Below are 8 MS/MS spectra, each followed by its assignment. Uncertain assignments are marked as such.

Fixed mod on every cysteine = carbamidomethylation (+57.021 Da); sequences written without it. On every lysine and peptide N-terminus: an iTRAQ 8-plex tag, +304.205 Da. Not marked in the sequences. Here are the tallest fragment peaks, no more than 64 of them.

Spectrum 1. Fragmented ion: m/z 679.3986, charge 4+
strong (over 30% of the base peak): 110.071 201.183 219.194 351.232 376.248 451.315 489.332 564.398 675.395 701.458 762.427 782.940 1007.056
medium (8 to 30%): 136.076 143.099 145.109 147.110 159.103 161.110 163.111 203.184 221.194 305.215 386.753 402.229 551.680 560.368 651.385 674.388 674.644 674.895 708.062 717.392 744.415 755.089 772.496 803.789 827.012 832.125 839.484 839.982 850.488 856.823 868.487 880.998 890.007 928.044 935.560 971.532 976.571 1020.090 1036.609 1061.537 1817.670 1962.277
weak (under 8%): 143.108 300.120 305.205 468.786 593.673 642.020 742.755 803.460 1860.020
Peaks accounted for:
451.315,y1 +K
564.398,y2 +I
701.458,y3 +H
351.232,y3++
772.496,y4 +A
386.753,y4++
935.560,y5 +Y
1036.609,y6 +T
827.012,y9++ +AKL
551.680,y9+++
928.044,y11++ +SD
976.571,y12++ +P
651.385,y12+++
1020.090,y13++ +S
376.248,b1 +A
489.332,b2 +I
560.368,b3 +A
675.395,b4 +D
762.427,b5 +S
1061.537,b8 +PSD
782.940,b10++ +AK
839.484,b11++ +L
890.007,b12++ +T
971.532,b13++ +Y
1007.056,b14++ +A
717.392,b15+++ +H
755.089,b16+++ +I
744.415,b5-H2O
880.998,b12-H2O++
674.644,prec-H2O++++
674.895,prec-NH3++++
300.120,DSP internal
803.460,PSDAK internal
110.071,immonium H
136.076,immonium Y
305.215,tag ion
839.982,b11++ M+1
Proposed peptides:
  AIADSPSDAKLTYAHIK at M+1 (0.99)
Mods: only the fixed ones | Residues whose order the peaks leave open: S7-D8, A9-K10

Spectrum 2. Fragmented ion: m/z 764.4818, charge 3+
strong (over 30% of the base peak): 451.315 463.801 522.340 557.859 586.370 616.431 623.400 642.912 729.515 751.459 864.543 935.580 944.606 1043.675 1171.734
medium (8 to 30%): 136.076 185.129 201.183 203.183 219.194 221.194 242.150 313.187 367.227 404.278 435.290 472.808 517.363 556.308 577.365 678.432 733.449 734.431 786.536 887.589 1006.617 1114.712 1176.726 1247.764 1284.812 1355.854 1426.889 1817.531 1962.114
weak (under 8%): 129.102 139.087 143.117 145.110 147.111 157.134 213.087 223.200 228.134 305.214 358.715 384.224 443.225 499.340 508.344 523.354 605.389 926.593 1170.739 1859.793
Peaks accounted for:
451.315,y1 +K
623.400,y3 +TA
751.459,y4 +Q
864.543,y5 +I
935.580,y6 +A
1006.617,y7 +A
1176.726,y9 +GL
1247.764,y10 +A
404.278,b1 +V
517.363,b2 +L
616.431,b3 +V
729.515,b4 +I
786.536,b5 +G
887.589,b6 +T
944.606,b7 +G
1043.675,b8 +V
1114.712,b9 +A
1171.734,b10 +G
1284.812,b11 +L
1355.854,b12 +A
1426.889,b13 +A
605.389,y3-H2O
733.449,y4-H2O
734.431,y4-NH3
367.227,y4-H2O++
926.593,b7-H2O
157.134,LA-CO internal
185.129,LA internal
228.134,GVA internal
242.150,IQ internal
313.187,AIQ internal
384.224,AAIQ internal
305.214,tag ion
Proposed peptides:
  VLVIGTGVAGLAAIQTAK at M+1 (0.99)
Mods: only the fixed ones | Residues whose order the peaks leave open: T16-A17

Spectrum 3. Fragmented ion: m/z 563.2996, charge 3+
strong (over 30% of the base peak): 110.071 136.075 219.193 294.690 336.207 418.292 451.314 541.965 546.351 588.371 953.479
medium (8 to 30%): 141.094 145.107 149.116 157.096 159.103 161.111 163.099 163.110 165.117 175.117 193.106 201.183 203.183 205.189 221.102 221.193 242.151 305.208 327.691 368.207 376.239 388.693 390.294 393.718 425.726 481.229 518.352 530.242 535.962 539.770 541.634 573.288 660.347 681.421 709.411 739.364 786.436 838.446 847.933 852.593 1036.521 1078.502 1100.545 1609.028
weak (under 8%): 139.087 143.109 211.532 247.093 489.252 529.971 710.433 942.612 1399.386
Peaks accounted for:
451.314,y1 +K
588.371,y2 +H
294.690,y2++
368.207,y3++ +M[Oxidation]
418.292,b1 +L
546.351,b2 +Q
709.411,b3 +Y
838.446,b4 +E
953.479,b5 +D
336.207,y3-CH4SO++
786.436,y4-CH4SO
1036.521,b6-CH4SO
390.294,a1
518.352,a2
681.421,a3
541.965,prec-CH4SO+++
110.071,immonium H
136.075,immonium Y
305.208,tag ion
Proposed peptides:
  LQYEDM[Oxidation]HK (0.99)
Mods: oxidation on M6 | Residues whose order the peaks leave open: none

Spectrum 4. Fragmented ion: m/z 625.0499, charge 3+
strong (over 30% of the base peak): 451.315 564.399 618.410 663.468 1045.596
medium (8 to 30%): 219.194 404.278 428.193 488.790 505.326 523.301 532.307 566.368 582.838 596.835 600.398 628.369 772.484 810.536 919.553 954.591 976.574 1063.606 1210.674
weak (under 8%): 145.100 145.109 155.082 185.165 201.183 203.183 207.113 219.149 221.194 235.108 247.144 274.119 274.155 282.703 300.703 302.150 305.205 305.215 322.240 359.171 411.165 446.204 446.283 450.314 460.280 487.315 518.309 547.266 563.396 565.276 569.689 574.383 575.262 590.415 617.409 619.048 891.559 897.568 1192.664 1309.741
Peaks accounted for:
451.315,y1 +K
564.399,y2 +L
282.703,y2++
663.468,y3 +V
810.536,y4 +F
897.568,y5 +S
954.591,y6 +G
628.369,y9++ +PGF
404.278,b1 +V
505.326,b2 +T
618.410,b3 +L
772.484,b5 +PG
919.553,b6 +F
976.574,b7 +G
1063.606,b8 +S
1210.674,b9 +F
1309.741,b10 +V
487.315,b2-H2O
600.398,b3-H2O
1045.596,b8-H2O
1192.664,b9-H2O
590.415,a3
891.559,a6
619.048,prec-H2O+++
155.082,PG internal
207.113,SF-CO internal
219.149,FV-CO internal
235.108,SF internal
247.144,FV internal
302.150,PGF internal
359.171,PGFG internal
446.204,PGFGS internal
305.215,tag ion
Proposed peptides:
  VTLPGFGSFVLK (0.99)
Mods: only the fixed ones | Residues whose order the peaks leave open: P4-G5

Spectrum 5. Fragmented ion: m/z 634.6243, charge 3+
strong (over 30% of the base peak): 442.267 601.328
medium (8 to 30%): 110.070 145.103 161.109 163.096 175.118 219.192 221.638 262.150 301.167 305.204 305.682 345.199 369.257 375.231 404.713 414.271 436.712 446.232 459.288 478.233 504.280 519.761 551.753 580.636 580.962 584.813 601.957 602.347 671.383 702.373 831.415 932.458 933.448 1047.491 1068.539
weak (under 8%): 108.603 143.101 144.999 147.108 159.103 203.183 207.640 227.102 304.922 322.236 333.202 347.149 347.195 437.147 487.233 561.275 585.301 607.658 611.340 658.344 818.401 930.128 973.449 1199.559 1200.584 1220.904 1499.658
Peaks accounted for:
175.118,y1 +R
262.150,y2 +S
375.231,y3 +L
504.280,y4 +E
601.328,y5 +P
301.167,y5++
702.373,y6 +T
831.415,y7 +E
932.458,y8 +T
1047.491,y9 +D
442.267,b1 +H
221.638,b1++
305.682,b3-H3PO4++
436.712,b5-H3PO4++
551.753,b7-H3PO4++
414.271,a1
601.957,prec-H3PO4+++
227.102,PE internal
110.070,immonium H
933.448,y8 M+1
Proposed peptides:
  HVS[Phospho]M[Oxidation]DTETPELSR (0.99)
Mods: phosphorylation on S3 and oxidation on M4 | Residues whose order the peaks leave open: V2-M4

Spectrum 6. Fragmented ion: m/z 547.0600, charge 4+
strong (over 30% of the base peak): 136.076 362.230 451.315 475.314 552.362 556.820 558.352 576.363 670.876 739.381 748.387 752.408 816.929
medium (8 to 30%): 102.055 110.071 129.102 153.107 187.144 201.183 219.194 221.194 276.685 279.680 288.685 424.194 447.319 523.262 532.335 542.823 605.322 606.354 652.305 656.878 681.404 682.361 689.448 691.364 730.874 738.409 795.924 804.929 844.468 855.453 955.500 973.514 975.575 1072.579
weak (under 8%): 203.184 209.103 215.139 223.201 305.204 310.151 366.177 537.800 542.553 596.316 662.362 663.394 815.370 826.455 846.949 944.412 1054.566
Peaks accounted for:
451.315,y1 +K
552.362,y2 +T
276.685,y2++
681.404,y3 +E
844.468,y4 +Y
973.514,y5 +E
1072.579,y6 +V
605.322,y7++ +H
691.364,y9++ +TA
748.387,y10++ +N
804.929,y11++ +I
855.453,y12++ +T
362.230,b1 +G
475.314,b2 +I
576.363,b3 +T
689.448,b4 +I
975.575,b7 +NTA
556.820,b8++ +H
606.354,b9++ +V
670.876,b10++ +E
752.408,b11++ +Y
816.929,b12++ +E
663.394,y3-H2O
826.455,y4-H2O
955.500,y5-H2O
1054.566,y6-H2O
596.316,y7-H2O++
682.361,y9-H2O++
739.381,y10-H2O++
795.924,y11-H2O++
558.352,b3-H2O
662.362,b10-NH3++
447.319,a2
542.553,prec-NH3++++
187.144,IT-CO internal
209.103,AH internal
215.139,IT internal
310.151,TAH internal
366.177,HVE internal
424.194,NTAH internal
102.055,immonium E
110.071,immonium H
136.076,immonium Y
Proposed peptides:
  GITINTAHVEYETK at M+1 (0.99)
Mods: only the fixed ones | Residues whose order the peaks leave open: T6-A7

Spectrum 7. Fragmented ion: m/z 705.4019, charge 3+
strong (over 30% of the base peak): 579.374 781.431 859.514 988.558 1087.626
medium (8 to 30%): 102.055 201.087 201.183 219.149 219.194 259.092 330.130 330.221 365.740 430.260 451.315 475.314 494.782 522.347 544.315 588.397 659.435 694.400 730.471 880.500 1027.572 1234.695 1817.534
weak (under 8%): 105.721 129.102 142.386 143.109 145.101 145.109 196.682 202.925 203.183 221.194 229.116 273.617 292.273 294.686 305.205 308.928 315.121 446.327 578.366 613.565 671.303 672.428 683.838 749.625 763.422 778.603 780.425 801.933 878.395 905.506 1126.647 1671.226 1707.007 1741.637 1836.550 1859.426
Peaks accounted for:
451.315,y1 +K
522.347,y2 +A
579.374,y3 +G
694.400,y4 +D
781.431,y5 +S
880.500,y6 +V
1027.572,y7 +F
1126.647,y8 +V
475.314,b2 +GI
588.397,b3 +I
659.435,b4 +A
730.471,b5 +A
859.514,b6 +E
988.558,b7 +E
1087.626,b8 +V
1234.695,b9 +F
763.422,y5-H2O
201.087,AE internal
229.116,EV internal
259.092,EE internal
330.130,AEE internal
102.055,immonium E
Proposed peptides:
  GIIAAEEVFVSDGAK (0.99)
Mods: only the fixed ones | Residues whose order the peaks leave open: G1-I2

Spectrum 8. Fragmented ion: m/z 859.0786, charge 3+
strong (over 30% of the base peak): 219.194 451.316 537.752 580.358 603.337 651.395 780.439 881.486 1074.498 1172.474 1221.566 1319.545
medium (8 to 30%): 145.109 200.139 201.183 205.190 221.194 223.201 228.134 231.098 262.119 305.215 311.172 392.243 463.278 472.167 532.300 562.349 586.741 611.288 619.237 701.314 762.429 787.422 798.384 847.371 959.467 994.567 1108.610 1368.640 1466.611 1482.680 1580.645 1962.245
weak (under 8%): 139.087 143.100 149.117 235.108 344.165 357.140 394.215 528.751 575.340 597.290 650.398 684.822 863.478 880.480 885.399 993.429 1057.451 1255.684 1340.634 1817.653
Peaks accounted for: no ion series assigned
Proposed peptides: unknown

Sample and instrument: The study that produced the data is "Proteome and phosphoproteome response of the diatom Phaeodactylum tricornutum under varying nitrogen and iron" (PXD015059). The sample was obtained from Phaeodactylum tricornutum. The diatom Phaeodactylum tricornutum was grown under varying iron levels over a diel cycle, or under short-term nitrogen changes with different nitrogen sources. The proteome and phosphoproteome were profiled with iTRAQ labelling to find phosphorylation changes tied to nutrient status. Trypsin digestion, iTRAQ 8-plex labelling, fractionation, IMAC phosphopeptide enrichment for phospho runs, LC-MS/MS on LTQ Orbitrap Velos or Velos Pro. The instrument used was LTQ Orbitrap Velos.